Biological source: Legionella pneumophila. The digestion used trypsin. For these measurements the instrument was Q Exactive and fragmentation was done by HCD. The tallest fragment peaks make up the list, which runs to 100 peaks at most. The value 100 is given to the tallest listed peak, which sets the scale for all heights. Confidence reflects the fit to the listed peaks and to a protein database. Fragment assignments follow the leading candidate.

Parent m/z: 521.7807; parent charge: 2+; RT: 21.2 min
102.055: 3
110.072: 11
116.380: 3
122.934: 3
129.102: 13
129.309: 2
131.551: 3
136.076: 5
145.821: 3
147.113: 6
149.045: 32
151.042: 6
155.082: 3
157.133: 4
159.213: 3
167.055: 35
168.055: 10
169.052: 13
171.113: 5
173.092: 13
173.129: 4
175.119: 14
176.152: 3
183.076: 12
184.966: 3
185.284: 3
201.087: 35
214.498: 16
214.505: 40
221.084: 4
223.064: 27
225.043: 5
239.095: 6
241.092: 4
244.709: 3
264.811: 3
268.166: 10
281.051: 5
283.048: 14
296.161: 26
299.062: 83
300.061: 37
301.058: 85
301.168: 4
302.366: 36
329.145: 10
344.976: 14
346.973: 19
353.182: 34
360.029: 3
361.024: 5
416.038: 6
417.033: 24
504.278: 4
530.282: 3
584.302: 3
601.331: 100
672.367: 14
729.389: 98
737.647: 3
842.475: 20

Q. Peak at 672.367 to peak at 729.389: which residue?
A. A residue mass of 57.021, that of glycine (G), matches the observed gap of 57.022.

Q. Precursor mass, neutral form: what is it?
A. Multiplying (m/z − 1.00728) by 2 gives a neutral mass of 1041.547 Da.

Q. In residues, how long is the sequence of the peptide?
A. Its length is 10 residues.

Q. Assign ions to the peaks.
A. 175.12 -> y(1) | 504.28 -> y(4) | 601.33 -> y(5) | 301.17 -> y(5) 2+ | 672.37 -> y(6) | 729.39 -> y(7) | 842.48 -> y(8) | 201.09 -> b(2) | 584.30 -> y(5)-NH3 | 183.08 -> b(2)-H2O | 296.16 -> b(3)-H2O | 353.18 -> b(4)-H2O | 102.06 -> a(1) | 173.09 -> a(2)

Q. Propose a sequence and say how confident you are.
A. EAIGAPSLER
Confidence: near certain
Alternative assignments: none

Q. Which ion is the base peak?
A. The ion observed at m/z 601.331 is y(5). It represents the last 5 residues (PSLER), charge 1+.

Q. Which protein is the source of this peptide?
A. Acetyl-CoA C-acetyltransferase (JBJ86_02875, A0AAN5PHP2), residues 367 to 376; number of other genes with the same peptide: 3.

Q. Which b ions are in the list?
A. b2.